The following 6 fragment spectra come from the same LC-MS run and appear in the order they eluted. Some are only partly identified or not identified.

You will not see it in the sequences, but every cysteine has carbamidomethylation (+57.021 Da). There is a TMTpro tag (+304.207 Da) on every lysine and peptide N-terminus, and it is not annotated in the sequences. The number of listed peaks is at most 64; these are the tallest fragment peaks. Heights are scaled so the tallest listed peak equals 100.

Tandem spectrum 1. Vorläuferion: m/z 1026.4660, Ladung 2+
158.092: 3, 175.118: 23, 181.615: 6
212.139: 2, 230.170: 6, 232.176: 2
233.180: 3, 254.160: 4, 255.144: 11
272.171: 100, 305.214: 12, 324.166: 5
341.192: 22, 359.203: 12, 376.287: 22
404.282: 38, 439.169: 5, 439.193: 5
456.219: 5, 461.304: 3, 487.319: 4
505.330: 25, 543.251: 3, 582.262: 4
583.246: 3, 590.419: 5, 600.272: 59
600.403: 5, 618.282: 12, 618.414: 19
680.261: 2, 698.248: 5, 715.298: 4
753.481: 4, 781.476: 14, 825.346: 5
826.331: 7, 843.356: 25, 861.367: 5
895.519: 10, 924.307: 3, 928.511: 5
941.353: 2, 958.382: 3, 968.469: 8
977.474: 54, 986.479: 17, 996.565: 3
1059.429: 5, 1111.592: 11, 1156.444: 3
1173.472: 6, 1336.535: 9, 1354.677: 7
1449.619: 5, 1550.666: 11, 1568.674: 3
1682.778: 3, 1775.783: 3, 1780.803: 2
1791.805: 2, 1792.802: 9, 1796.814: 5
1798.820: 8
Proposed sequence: VTLYNTDQDGSDS(ph)PR - near certain, 99%
Formula: C76[13C]7H132N21[15N]2O35P | Observed mass: 2050.917 Da
Matched peaks:
158.092: 3 y1-17, 175.118: 23 y1, 181.615: 6 n/a
212.139: 2 n/a, 230.170: 6 n/a, 232.176: 2 n/a
233.180: 3 n/a, 254.160: 4 y2-18, 255.144: 11 y2-17
272.171: 100 y2, 305.214: 12 intact tag, 324.166: 5 n/a
341.192: 22 y3-98, 359.203: 12 n/a, 376.287: 22 a1
404.282: 38 b1, 439.169: 5 y3, 439.193: 5 n/a
456.219: 5 y4-98, 461.304: 3 n/a, 487.319: 4 b2-18
505.330: 25 b2, 543.251: 3 y5-98, 582.262: 4 n/a
583.246: 3 n/a, 590.419: 5 a3, 600.272: 59 y6-98
600.403: 5 b3-18, 618.282: 12 n/a, 618.414: 19 b3
680.261: 2 n/a, 698.248: 5 y6, 715.298: 4 y7-98
753.481: 4 a4, 781.476: 14 b4, 825.346: 5 n/a
826.331: 7 n/a, 843.356: 25 y8-98, 861.367: 5 n/a
895.519: 10 b5, 924.307: 3 y8-17, 928.511: 5 n/a
941.353: 2 n/a, 958.382: 3 y9-98, 968.469: 8 n/a
977.474: 54 precursor-98^2+, 986.479: 17 n/a, 996.565: 3 b6
1059.429: 5 y10-98, 1111.592: 11 b7, 1156.444: 3 n/a
1173.472: 6 y11-98, 1336.535: 9 y12-98, 1354.677: 7 b9
1449.619: 5 y13-98, 1550.666: 11 y14-98, 1568.674: 3 n/a
1682.778: 3 b13-98, 1775.783: 3 n/a, 1780.803: 2 n/a
1791.805: 2 n/a, 1792.802: 9 n/a, 1796.814: 5 n/a
1798.820: 8 n/a

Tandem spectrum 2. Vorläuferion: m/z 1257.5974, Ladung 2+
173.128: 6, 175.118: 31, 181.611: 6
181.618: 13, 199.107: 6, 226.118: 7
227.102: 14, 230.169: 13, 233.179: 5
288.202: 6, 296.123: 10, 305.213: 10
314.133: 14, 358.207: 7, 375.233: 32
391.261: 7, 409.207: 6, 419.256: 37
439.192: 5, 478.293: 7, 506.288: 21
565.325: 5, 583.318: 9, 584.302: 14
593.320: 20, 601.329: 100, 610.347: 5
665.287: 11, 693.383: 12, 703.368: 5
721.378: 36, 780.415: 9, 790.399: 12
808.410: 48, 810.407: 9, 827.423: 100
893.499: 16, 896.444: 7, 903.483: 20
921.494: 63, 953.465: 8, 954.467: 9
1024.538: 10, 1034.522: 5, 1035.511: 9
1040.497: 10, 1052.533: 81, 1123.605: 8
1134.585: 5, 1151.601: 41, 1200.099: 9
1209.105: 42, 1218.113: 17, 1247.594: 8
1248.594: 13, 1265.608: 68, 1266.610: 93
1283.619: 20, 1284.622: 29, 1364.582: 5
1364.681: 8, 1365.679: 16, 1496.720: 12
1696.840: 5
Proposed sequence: NSSQSLMVPQSGS(ph)PEPESIR - near certain, 98%
Formula: C95[13C]7H170N27[15N]2O40PS | Observed mass: 2513.180 Da
Matched peaks:
173.128: 6 n/a, 175.118: 31 y1, 181.611: 6 n/a
181.618: 13 n/a, 199.107: 6 PE-28 internal, 226.118: 7 PQ internal
227.102: 14 PE internal, 230.169: 13 n/a, 233.179: 5 n/a
288.202: 6 y2, 296.123: 10 PES-18 internal, 305.213: 10 intact tag
314.133: 14 PES internal, 358.207: 7 y3-17, 375.233: 32 y3
391.261: 7 a1, 409.207: 6 n/a, 419.256: 37 b1
439.192: 5 n/a, 478.293: 7 a2, 506.288: 21 b2
565.325: 5 a3, 583.318: 9 y5-18, 584.302: 14 y5-17
593.320: 20 b3, 601.329: 100 y5, 610.347: 5 n/a
665.287: 11 n/a, 693.383: 12 a4, 703.368: 5 b4-18
721.378: 36 b4, 780.415: 9 a5, 790.399: 12 b5-18
808.410: 48 b5, 810.407: 9 n/a, 827.423: 100 y7
893.499: 16 a6, 896.444: 7 y8-98, 903.483: 20 b6-18
921.494: 63 b6, 953.465: 8 y9-98, 954.467: 9 y9-98 iso1
1024.538: 10 a7, 1034.522: 5 b7-18, 1035.511: 9 b7-17
1040.497: 10 y10-98, 1052.533: 81 b7, 1123.605: 8 a8
1134.585: 5 b8-17, 1151.601: 41 b8, 1200.099: 9 n/a
1209.105: 42 n/a, 1218.113: 17 n/a, 1247.594: 8 n/a
1248.594: 13 precursor-18^2+, 1265.608: 68 y12-98, 1266.610: 93 y12-98 iso1
1283.619: 20 n/a, 1284.622: 29 n/a, 1364.582: 5 n/a
1364.681: 8 y13-98, 1365.679: 16 n/a, 1496.720: 12 n/a
1696.840: 5 n/a

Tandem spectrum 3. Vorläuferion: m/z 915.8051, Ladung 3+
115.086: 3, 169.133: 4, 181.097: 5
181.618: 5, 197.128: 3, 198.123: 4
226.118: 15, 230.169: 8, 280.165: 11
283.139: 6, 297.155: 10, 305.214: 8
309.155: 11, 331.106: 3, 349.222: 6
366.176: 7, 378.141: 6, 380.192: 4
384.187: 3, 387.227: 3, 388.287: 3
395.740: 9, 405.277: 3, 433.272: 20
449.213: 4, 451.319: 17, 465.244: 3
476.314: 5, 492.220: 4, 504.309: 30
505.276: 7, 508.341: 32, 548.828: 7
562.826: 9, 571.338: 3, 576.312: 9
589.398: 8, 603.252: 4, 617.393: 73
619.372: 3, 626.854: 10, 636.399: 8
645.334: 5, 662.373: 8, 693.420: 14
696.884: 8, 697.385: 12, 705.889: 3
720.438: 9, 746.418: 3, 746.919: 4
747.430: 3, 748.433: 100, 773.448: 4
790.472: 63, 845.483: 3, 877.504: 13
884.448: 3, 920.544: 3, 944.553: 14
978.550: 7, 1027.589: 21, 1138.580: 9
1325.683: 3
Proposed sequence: QALMPVT(ph)PQASVCTSPGQGK - near certain, 99%
Formula: C102[13C]14H196N27[15N]4O38PS2 | Observed mass: 2744.393 Da
Matched peaks:
115.086: 3 n/a, 169.133: 4 PV-28 internal, 181.097: 5 n/a
181.618: 5 n/a, 197.128: 3 PV internal, 198.123: 4 PQ-28 internal
226.118: 15 PQ internal, 230.169: 8 n/a, 280.165: 11 n/a
283.139: 6 PGQ internal, 297.155: 10 PQA internal, 305.214: 8 intact tag
309.155: 11 n/a, 331.106: 3 n/a, 349.222: 6 n/a
366.176: 7 n/a, 378.141: 6 PVT(ph) internal, 380.192: 4 n/a
384.187: 3 PQAS internal, 387.227: 3 y5-17^2+, 388.287: 3 n/a
395.740: 9 y5^2+, 405.277: 3 a1, 433.272: 20 b1
449.213: 4 n/a, 451.319: 17 y1, 465.244: 3 n/a
476.314: 5 a2, 492.220: 4 n/a, 504.309: 30 b2
505.276: 7 n/a, 508.341: 32 y2, 548.828: 7 n/a
562.826: 9 n/a, 571.338: 3 n/a, 576.312: 9 n/a
589.398: 8 a3, 603.252: 4 PVT(ph)PQ internal, 617.393: 73 b3
619.372: 3 y3-17, 626.854: 10 n/a, 636.399: 8 y3
645.334: 5 n/a, 662.373: 8 n/a, 693.420: 14 y4
696.884: 8 n/a, 697.385: 12 n/a, 705.889: 3 n/a
720.438: 9 a4, 746.418: 3 n/a, 746.919: 4 n/a
747.430: 3 n/a, 748.433: 100 b4, 773.448: 4 y5-17
790.472: 63 y5, 845.483: 3 b5, 877.504: 13 y6
884.448: 3 n/a, 920.544: 3 n/a, 944.553: 14 b6
978.550: 7 y7, 1027.589: 21 b7-98, 1138.580: 9 y8
1325.683: 3 n/a

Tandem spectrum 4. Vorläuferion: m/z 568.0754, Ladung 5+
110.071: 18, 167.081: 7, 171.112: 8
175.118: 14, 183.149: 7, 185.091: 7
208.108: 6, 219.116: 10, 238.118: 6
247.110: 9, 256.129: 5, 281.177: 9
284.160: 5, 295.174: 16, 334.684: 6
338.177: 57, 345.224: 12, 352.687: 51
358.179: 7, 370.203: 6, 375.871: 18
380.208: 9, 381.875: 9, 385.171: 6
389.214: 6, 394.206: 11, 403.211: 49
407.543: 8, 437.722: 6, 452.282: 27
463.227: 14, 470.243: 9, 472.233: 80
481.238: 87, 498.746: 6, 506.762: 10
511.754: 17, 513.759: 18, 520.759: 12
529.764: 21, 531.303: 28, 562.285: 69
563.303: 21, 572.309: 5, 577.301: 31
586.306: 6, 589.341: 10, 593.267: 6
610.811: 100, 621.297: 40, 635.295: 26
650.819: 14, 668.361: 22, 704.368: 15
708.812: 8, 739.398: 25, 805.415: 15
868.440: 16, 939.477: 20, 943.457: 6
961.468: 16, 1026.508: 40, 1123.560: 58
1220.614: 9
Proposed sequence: FHDTS(ph)SPLM(ox)VTPPSAEAHWAVR - toss-up, 60% or FHDTSS(ph)PLM(ox)VTPPSAEAHWAVR - long shot, 35%
Localization is not certain.
Observed mass: 2835.341 Da
Matched peaks, assuming the first:
110.071: 18 H immonium, 167.081: 7 SP-18 internal, 171.112: 8 AV internal
175.118: 14 y1, 183.149: 7 n/a, 185.091: 7 SP internal
208.108: 6 n/a, 219.116: 10 M(ox)V-28 internal, 238.118: 6 PSA-18 internal
247.110: 9 M(ox)V internal, 256.129: 5 PSA internal, 281.177: 9 n/a
284.160: 5 n/a, 295.174: 16 b2^2+, 334.684: 6 y5^2+
338.177: 57 n/a, 345.224: 12 y3, 352.687: 51 b3^2+
358.179: 7 PLM(ox) internal, 370.203: 6 y6^2+, 375.871: 18 n/a
380.208: 9 n/a, 381.875: 9 n/a, 385.171: 6 PSAE internal
389.214: 6 n/a, 394.206: 11 b4-18^2+, 403.211: 49 b4^2+
407.543: 8 y11^3+, 437.722: 6 b5-98^2+, 452.282: 27 b1
463.227: 14 n/a, 470.243: 9 y8^2+, 472.233: 80 n/a
481.238: 87 b6-98^2+, 498.746: 6 n/a, 506.762: 10 n/a
511.754: 17 n/a, 513.759: 18 y9^2+, 520.759: 12 n/a
529.764: 21 b7-98^2+, 531.303: 28 y4, 562.285: 69 y10^2+
563.303: 21 n/a, 572.309: 5 n/a, 577.301: 31 n/a
586.306: 6 b8-98^2+, 589.341: 10 b2, 593.267: 6 PSAEAH internal
610.811: 100 y11^2+, 621.297: 40 n/a, 635.295: 26 b8^2+
650.819: 14 n/a, 668.361: 22 y5, 704.368: 15 b3
708.812: 8 b9^2+, 739.398: 25 y6, 805.415: 15 b4
868.440: 16 y7, 939.477: 20 y8, 943.457: 6 n/a
961.468: 16 b6-98, 1026.508: 40 y9, 1123.560: 58 y10
1220.614: 9 y11

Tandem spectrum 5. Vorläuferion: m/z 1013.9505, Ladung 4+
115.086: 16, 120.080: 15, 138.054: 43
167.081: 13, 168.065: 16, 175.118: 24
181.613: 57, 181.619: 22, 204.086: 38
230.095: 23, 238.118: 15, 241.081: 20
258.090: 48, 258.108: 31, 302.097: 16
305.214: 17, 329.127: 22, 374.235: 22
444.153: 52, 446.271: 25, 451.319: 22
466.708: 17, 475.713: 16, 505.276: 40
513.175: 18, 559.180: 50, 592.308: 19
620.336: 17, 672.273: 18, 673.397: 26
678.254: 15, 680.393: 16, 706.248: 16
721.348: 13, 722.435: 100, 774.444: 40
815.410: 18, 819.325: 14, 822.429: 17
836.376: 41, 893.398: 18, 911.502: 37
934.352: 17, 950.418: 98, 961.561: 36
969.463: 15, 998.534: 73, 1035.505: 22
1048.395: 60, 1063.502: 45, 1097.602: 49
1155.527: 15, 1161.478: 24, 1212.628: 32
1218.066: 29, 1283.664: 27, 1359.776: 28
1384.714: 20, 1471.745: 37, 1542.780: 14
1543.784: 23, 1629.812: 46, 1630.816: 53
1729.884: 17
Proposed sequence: S(ph)MSEDGGLQESNPCADDFVSASTADVSHTNLGTIR - near certain, 98%
Formula: C156[13C]7H260N45[15N]2O67PS2 | Observed mass: 4051.773 Da
Matched peaks:
115.086: 16 n/a, 120.080: 15 F immonium, 138.054: 43 n/a
167.081: 13 n/a, 168.065: 16 n/a, 175.118: 24 y1
181.613: 57 n/a, 181.619: 22 n/a, 204.086: 38 n/a
230.095: 23 PC-28 internal, 238.118: 15 n/a, 241.081: 20 n/a
258.090: 48 PC internal, 258.108: 31 QE internal, 302.097: 16 EDG internal
305.214: 17 intact tag, 329.127: 22 PCA internal, 374.235: 22 n/a
444.153: 52 PCAD internal, 446.271: 25 y4, 451.319: 22 n/a
466.708: 17 n/a, 475.713: 16 n/a, 505.276: 40 b2-98
513.175: 18 n/a, 559.180: 50 PCADD internal, 592.308: 19 b3-98
620.336: 17 n/a, 672.273: 18 b3-18, 673.397: 26 y6
678.254: 15 n/a, 680.393: 16 n/a, 706.248: 16 PCADDF internal
721.348: 13 b4-98, 722.435: 100 n/a, 774.444: 40 y7
815.410: 18 y16^2+, 819.325: 14 b4, 822.429: 17 n/a
836.376: 41 b5-98, 893.398: 18 b6-98, 911.502: 37 y8
934.352: 17 b5, 950.418: 98 b7-98, 961.561: 36 n/a
969.463: 15 n/a, 998.534: 73 y9, 1035.505: 22 n/a
1048.395: 60 b7, 1063.502: 45 b8-98, 1097.602: 49 y10
1155.527: 15 n/a, 1161.478: 24 b8, 1212.628: 32 y11
1218.066: 29 n/a, 1283.664: 27 y12, 1359.776: 28 n/a
1384.714: 20 y13, 1471.745: 37 y14, 1542.780: 14 y15
1543.784: 23 y15 iso1, 1629.812: 46 y16, 1630.816: 53 y16 iso1
1729.884: 17 n/a

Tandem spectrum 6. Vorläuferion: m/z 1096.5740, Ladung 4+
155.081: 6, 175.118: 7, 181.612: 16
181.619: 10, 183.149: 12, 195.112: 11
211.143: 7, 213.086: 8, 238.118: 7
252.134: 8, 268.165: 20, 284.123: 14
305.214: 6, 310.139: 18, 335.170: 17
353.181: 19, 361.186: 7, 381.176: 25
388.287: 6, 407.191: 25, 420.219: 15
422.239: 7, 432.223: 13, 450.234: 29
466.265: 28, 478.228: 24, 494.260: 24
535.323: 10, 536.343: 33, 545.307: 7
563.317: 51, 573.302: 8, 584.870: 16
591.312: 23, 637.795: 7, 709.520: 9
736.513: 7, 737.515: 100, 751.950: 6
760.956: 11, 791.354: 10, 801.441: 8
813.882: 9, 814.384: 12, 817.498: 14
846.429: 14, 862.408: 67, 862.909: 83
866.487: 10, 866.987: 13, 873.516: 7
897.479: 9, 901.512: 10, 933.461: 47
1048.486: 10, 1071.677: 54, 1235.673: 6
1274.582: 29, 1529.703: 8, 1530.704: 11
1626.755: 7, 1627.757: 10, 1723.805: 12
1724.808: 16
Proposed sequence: KPPGT(ph)PPPSALPLGAPPPDALPPGPTPEDSPSLETGSR - very likely, 90%
Formula: C181[13C]14H311N44[15N]4O63P | Observed mass: 4382.267 Da
Matched peaks:
155.081: 6 PG internal, 175.118: 7 y1, 181.612: 16 n/a
181.619: 10 n/a, 183.149: 12 LP-28 internal, 195.112: 11 PP internal
211.143: 7 LP internal, 213.086: 8 PD internal, 238.118: 7 n/a
252.134: 8 PPG internal, 268.165: 20 PLG internal, 284.123: 14 PDA internal
305.214: 6 intact tag, 310.139: 18 PPD internal, 335.170: 17 n/a
353.181: 19 PPSA internal, 361.186: 7 n/a, 381.176: 25 PPDA internal
388.287: 6 n/a, 407.191: 25 PPPD internal, 420.219: 15 y4
422.239: 7 n/a, 432.223: 13 n/a, 450.234: 29 PPPSA internal
466.265: 28 PPSAL internal, 478.228: 24 PPPDA internal, 494.260: 24 PPDAL internal
535.323: 10 n/a, 536.343: 33 b5-98^2+, 545.307: 7 n/a
563.317: 51 PPPSAL internal, 573.302: 8 n/a, 584.870: 16 b6-98^2+
591.312: 23 PPPDAL internal, 637.795: 7 y12^2+, 709.520: 9 a1
736.513: 7 n/a, 737.515: 100 b1, 751.950: 6 n/a
760.956: 11 b10-98^2+, 791.354: 10 n/a, 801.441: 8 n/a
813.882: 9 y16^2+, 814.384: 12 y16^2+ iso1, 817.498: 14 b11-98^2+
846.429: 14 y8, 862.408: 67 y17^2+, 862.909: 83 y17^2+ iso1
866.487: 10 b11^2+, 866.987: 13 b11^2+ iso1, 873.516: 7 n/a
897.479: 9 n/a, 901.512: 10 n/a, 933.461: 47 y9
1048.486: 10 y10, 1071.677: 54 b5-98, 1235.673: 6 n/a
1274.582: 29 y12, 1529.703: 8 y15, 1530.704: 11 y15 iso1
1626.755: 7 y16, 1627.757: 10 y16 iso1, 1723.805: 12 y17
1724.808: 16 y17 iso1

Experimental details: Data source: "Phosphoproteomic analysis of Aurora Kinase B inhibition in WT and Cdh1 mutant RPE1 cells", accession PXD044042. The sample was taken from Homo sapiens. Experimental condition: strain: RPE1; material: cells; tmt mix: wild type and Cdh1 mutant, barasertib and untreated. The enzyme used for digestion was trypsin. Instrument used: Orbitrap Eclipse. Fragmentation used: HCD.